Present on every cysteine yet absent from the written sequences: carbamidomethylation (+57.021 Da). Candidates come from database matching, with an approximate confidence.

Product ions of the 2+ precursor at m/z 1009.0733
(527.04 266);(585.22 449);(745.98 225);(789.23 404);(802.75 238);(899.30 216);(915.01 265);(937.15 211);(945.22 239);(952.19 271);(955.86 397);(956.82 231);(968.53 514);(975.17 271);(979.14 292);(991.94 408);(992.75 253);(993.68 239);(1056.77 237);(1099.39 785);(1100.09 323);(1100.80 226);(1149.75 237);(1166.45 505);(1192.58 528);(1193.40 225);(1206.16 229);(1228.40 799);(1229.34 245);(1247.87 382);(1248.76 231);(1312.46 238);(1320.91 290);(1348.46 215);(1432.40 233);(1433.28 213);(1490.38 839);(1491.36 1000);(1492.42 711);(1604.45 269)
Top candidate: SAVGVLPLSLQYGFPIVEK, weak, 60%
Measured neutral mass: 2016.132 Da
Peaks accounted for: b6 at 527.04; y5 at 585.22; y13^2+ at 745.98; y7 at 789.23; y14^2+ at 802.75; b10 at 937.15; y8 at 952.19; b12 at 1228.40; b12 isotope at 1229.34; b14 at 1432.40; b14 isotope at 1433.28; y13 at 1490.38

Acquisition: Proteolysis: trypsin. The peptide ions were fragmented by CID. Low-resolution MS/MS; allow 0.5 m/z on fragment masses.